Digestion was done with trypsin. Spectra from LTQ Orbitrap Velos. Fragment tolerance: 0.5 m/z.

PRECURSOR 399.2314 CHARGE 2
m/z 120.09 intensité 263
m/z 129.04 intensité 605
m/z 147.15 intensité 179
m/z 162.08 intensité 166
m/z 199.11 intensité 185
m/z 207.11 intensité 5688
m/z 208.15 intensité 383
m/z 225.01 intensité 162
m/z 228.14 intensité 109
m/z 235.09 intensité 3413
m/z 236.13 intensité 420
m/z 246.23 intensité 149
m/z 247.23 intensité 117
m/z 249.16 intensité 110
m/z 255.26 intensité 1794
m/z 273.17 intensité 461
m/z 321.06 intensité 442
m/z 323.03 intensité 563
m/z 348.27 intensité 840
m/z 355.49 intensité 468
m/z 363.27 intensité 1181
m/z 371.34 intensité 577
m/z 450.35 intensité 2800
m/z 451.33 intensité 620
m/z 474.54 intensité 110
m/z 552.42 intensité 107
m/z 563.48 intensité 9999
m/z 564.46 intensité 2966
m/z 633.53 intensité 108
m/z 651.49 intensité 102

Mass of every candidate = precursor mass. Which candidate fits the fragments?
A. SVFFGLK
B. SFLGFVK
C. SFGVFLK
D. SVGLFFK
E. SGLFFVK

The answer is B. Count of matched b and y ions: 3 for A, 9 for B, 5 for C, 3 for D and 5 for E.

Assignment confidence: 85%
Could also be: SFLFGVK (10%)
Ion assignments (top candidate):
120.09	imm(F)
147.15	y1
207.11	a2
235.09	b2
246.23	y2
348.27	b3
450.35	y4
451.33	y4 iso1
563.48	y5
564.46	y5 iso1